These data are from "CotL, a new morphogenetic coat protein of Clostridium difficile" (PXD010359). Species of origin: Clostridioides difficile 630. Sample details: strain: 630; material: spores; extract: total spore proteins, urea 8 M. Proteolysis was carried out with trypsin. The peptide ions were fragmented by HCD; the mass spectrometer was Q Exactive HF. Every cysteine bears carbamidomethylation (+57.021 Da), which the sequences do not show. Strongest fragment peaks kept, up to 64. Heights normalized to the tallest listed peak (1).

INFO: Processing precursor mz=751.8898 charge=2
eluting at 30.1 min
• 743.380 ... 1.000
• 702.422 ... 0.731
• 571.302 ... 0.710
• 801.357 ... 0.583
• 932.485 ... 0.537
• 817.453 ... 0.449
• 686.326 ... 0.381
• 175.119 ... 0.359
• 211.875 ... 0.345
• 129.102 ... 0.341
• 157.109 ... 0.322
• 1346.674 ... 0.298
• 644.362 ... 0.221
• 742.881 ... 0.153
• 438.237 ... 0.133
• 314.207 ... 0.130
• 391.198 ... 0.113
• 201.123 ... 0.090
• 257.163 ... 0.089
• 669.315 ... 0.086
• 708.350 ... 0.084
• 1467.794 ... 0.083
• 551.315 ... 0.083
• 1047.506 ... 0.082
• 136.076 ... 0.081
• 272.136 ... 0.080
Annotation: 175.119 = y1 +R, 702.422 = y6, 817.453 = y7 +D, 932.485 = y8 +D, 1047.506 = y9 +D, 1346.674 = y11 +WI, 571.302 = b4, 686.326 = b5 +D, 801.357 = b6 +D, 157.109 = y1-H2O, 742.881 = p-H2O++, 743.380 = p-NH3++
Call: RWIDDDKASQIR, 0.99
Modifications: none; Share of listed intensity explained: 74%; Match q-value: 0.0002; Source protein: Stage V sporulation protein D (Sporulation-specific penicillin-binding protein) (spoVD, Q182Z0); Residues: 123-134; Precursor neutral mass: 1501.765 Da; Stretches of unproven order: W2-I3, K7-I11